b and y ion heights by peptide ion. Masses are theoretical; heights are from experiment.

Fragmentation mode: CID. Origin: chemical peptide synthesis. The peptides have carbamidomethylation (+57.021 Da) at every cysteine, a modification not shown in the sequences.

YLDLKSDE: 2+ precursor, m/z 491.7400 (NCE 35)
(148.0604,3) <y1>
(277.1547,31) <b2>
(350.1194,2) <y3>
(392.1816,10) <b3>
(418.2134,4) <b7^2+>
(478.2144,7) <y4>
(505.2657,2) <b4>
(591.2985,10) <y5>
(633.3607,2) <b5>
(706.3254,100) <y6>
(819.4094,5) <y7>
(835.4196,8) <b7>

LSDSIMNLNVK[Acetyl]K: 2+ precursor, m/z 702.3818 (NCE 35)
(201.1234,2) <b2>
(316.1503,3) <b3>
(317.2183,19) <y2>
(403.1823,9) <b4>
(416.2867,11) <y3>
(501.2943,2) <y8^2+>
(516.2664,20) <b5>
(530.3297,43) <y4>
(544.8102,7) <y9^2+>
(602.3237,12) <y10^2+>
(629.3290,6) <b11^2+>
(643.4138,15) <y5>
(645.8397,10) <y11^2+>
(647.3069,10) <b6>
(757.4567,43) <y6>
(761.3498,7) <b7>
(874.4339,17) <b8>
(888.4971,100) <y7>
(988.4768,5) <b9>
(1001.5812,15) <y8>
(1087.5452,15) <b10>
(1088.6133,16) <y9>
(1203.6401,7) <y10>
(1257.6508,23) <b11>

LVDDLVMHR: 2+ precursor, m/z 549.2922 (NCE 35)
(175.1190,5) <y1>
(213.1598,8) <b2>
(312.1779,13) <y2>
(328.1867,10) <b3>
(385.7025,7) <y6^2+>
(443.2137,100) <b4>
(462.2364,2) <b8^2+>
(492.7502,18) <y8^2+>
(542.2867,21) <y4>
(556.2977,5) <b5>
(655.3661,29) <b6>
(770.3978,16) <y6>
(786.4066,3) <b7>
(885.4247,76) <y7>
(923.4655,9) <b8>
(984.4931,3) <y8>

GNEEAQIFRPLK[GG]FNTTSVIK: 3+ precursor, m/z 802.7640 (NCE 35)
(260.1969,2) <y2>
(301.1143,4) <b3>
(430.1569,5) <b4>
(446.2973,2) <y4>
(455.2556,8) <y8^2+>
(501.1940,6) <b5>
(523.2567,4) <b9^2+>
(547.3450,2) <y5>
(571.7831,1) <b10^2+>
(576.3246,6) <y9^2+>
(628.3251,2) <b11^2+>
(629.2526,7) <b6>
(632.8666,1) <y10^2+>
(648.3926,5) <y6>
(681.3930,42) <y11^2+>
(742.3366,17) <b7>
(749.3940,18) <b12^2+>
(759.4435,54) <y12^2+>
(762.4356,12) <y7>
(822.9283,3) <b13^2+>
(832.9778,91) <y13^2+>
(879.9497,1) <b14^2+>
(889.4050,100) <b8>
(909.5040,22) <y8>
(930.4736,2) <b15^2+>
(980.9974,10) <b16^2+>
(989.0676,99) <y16^2+>
(1045.5061,23) <b9>
(1053.5890,27) <y17^2+>
(1074.0476,8) <b18^2+>
(1118.1102,20) <y18^2+>
(1130.5897,8) <b19^2+>
(1151.6418,4) <y9>
(1255.6429,3) <b11>
(1361.7787,8) <y11>

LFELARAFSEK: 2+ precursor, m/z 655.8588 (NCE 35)
(261.1598,43) <b2>
(276.1554,8) <y2>
(363.1874,42) <y3>
(390.2024,35) <b3>
(401.2345,2) <b7^2+>
(404.7192,2) <y7^2+>
(461.2613,37) <y8^2+>
(474.7687,3) <b8^2+>
(503.2864,6) <b4>
(510.2558,21) <y4>
(518.2847,1) <b9^2+>
(525.7825,85) <y9^2+>
(574.3235,4) <b5>
(581.2930,36) <y5>
(582.8060,7) <b10^2+>
(599.3168,100) <y10^2+>
(730.4246,35) <b6>
(737.3940,35) <y6>
(801.4617,28) <b7>
(808.4312,81) <y7>
(921.5153,78) <y8>
(948.5302,85) <b8>
(1035.5621,45) <b9>
(1050.5579,94) <y9>
(1164.6047,100) <b10>
(1197.6262,8) <y10>

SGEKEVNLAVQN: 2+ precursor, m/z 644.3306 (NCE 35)
(261.1194,32) <y2>
(274.1034,2) <b3>
(315.6583,2) <b6^2+>
(360.1878,20) <y3>
(402.1983,2) <b4>
(429.2218,4) <b8^2+>
(431.2249,31) <y4>
(464.7404,30) <b9^2+>
(507.7826,7) <y9^2+>
(514.2745,48) <b10^2+>
(531.2409,8) <b5>
(544.3090,19) <y5>
(572.3038,15) <y10^2+>
(578.3038,64) <b11^2+>
(600.8146,26) <y11^2+>
(630.3093,42) <b6>
(658.3519,15) <y6>
(744.3522,21) <b7>
(757.4203,4) <y7>
(857.4363,66) <b8>
(886.4629,8) <y8>
(928.4734,73) <b9>
(1014.5579,3) <y9>
(1027.5419,100) <b10>
(1155.6005,8) <b11>